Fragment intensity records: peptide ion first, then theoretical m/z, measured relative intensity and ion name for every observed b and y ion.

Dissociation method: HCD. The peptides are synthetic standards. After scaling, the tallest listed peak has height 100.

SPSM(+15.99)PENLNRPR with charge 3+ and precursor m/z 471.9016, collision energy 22
175.119[1] <y1>,
185.092[18] <b2>,
272.124[3] <b3>,
272.172[1] <y2>,
328.204[1] <y5(2+)>,
385.225[4] <y6(2+)>,
419.159[12] <b4>,
449.746[1] <y7(2+)>,
498.273[100] <y8(2+)>,
571.790[17] <y9(2+)>,
615.306[77] <y10(2+)>,
620.293[1] <b11(2+)>,
645.255[1] <b6>,
663.833[6] <y11(2+)>

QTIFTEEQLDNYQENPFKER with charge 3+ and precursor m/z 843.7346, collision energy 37
175.119[55] <y1>,
230.114[45] <b2>,
304.162[35] <y2>,
338.692[11] <y5(2+)>,
343.198[12] <b3>,
395.714[5] <y6(2+)>,
432.257[28] <y3>,
579.325[17] <y4>,
662.818[6] <y10(2+)>,
676.378[100] <y5>,
720.356[6] <b6>,
776.873[9] <y12(2+)>,
790.421[67] <y6>,
905.424[8] <y14(2+)>,
919.463[58] <y7>,
1047.522[52] <y8>,
1210.585[33] <y9>,
1324.628[37] <y10>,
1439.655[40] <y11>,
1552.739[19] <y12>

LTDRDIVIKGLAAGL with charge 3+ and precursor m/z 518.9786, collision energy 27
132.102[83] <y1>,
189.123[100] <y2>,
215.139[6] <b2>,
260.160[11] <y3>,
301.151[3] <b5(2+)>,
330.166[1] <b3>,
331.198[2] <y4>,
357.693[2] <b6(2+)>,
371.745[1] <y8(2+)>,
407.227[3] <b7(2+)>,
421.279[1] <y9(2+)>,
463.769[1] <b8(2+)>,
486.267[1] <b4>,
501.303[2] <y6>,
527.816[2] <b9(2+)>,
556.327[8] <b10(2+)>,
601.294[11] <b5>,
612.869[7] <b11(2+)>,
613.385[5] <y12(2+)>,
629.398[10] <y7>,
648.388[15] <b12(2+)>,
670.898[10] <y13(2+)>,
683.906[13] <b13(2+)>,
712.417[25] <b14(2+)>,
714.378[30] <b6>,
721.422[13] <y14(2+)>,
742.482[19] <y8>,
813.446[42] <b7>,
841.551[3] <y9>,
926.531[73] <b8>,
1054.625[4] <b9>,
1111.647[4] <b10>